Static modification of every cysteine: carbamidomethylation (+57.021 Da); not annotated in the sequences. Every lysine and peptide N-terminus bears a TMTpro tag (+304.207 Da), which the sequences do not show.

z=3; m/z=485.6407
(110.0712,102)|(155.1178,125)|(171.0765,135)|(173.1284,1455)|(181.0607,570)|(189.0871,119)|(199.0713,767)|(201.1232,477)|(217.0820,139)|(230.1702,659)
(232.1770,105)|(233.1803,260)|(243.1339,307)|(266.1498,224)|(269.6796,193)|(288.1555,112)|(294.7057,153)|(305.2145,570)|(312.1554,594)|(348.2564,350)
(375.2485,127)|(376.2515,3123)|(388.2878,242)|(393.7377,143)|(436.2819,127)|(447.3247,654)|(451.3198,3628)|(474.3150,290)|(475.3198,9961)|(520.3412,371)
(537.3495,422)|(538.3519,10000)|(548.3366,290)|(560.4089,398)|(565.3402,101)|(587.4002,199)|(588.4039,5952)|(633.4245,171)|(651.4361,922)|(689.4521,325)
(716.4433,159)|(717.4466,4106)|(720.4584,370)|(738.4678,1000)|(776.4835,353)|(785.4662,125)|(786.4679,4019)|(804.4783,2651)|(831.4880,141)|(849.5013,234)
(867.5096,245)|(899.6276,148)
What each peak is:
y1 +K 451.3198
y2 +S 538.3519
y2++ 269.6796
y3 +L 651.4361
y4 +S 738.4678
y5 +E 867.5096
b1 +A 376.2515
b2 +V 475.3198
b3 +I 588.4039
b4 +E 717.4466
b5 +S 804.4783
y2-H2O 520.3412
y3-H2O 633.4245
y4-H2O 720.4584
y5-H2O 849.5013
b5-H2O 786.4679
a1 348.2564
a2 447.3247
a3 560.4089
a4 689.4521
a5 776.4835
internal SL-CO 173.1284
internal ES-CO 189.0871
internal ES-H2O 199.0713
internal SL 201.1232
internal ES 217.0820
internal IE 243.1339
internal SLS 288.1555
intact tag 305.2145
Suggested sequence: AVIESLSK, 99%
Modified residues: only the fixed ones
Calculated mass: 1453.9001 Da
Share of listed intensity explained: 91%
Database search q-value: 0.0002
Precursor neutral mass: 1453.900 Da

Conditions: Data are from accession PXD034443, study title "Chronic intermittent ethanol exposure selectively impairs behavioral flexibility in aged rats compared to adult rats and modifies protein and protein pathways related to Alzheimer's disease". The biological source of the sample is Rattus norvegicus. Conditions of this sample: material: hippocampus; time: young adult (8 weeks old at start); tmt mix: ethanol gavage and water gavage rats; fraction: 10. Proteolysis: trypsin. What were the spectra measured on? Q Exactive HF.